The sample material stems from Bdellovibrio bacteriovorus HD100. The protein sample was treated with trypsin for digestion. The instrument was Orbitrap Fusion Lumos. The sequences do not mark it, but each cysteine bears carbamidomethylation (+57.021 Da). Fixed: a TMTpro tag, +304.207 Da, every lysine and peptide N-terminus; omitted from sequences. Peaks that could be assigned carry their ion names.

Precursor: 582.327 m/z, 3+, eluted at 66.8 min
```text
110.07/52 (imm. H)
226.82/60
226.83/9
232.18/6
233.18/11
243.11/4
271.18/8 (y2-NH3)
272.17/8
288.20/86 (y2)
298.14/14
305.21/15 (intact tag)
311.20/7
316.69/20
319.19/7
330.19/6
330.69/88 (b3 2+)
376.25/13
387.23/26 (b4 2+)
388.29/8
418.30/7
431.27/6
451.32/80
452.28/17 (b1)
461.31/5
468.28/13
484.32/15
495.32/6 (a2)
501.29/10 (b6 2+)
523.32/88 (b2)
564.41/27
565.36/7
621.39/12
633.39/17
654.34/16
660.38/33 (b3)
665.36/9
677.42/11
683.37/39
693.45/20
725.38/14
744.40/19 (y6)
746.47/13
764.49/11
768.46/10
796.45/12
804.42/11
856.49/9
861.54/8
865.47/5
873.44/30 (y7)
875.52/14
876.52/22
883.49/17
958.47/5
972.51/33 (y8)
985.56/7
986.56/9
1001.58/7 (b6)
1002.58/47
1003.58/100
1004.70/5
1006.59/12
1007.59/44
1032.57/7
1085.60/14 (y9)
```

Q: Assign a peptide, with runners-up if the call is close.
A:
1) FAHLVENQVDLR (99%)
Probable second peptide in the scan: AYDAYSFHVLPR, 3+, precursor 581.64. Ions: y2 272.17, y4 484.32, y5 621.39, b3 654.34, b4 725.38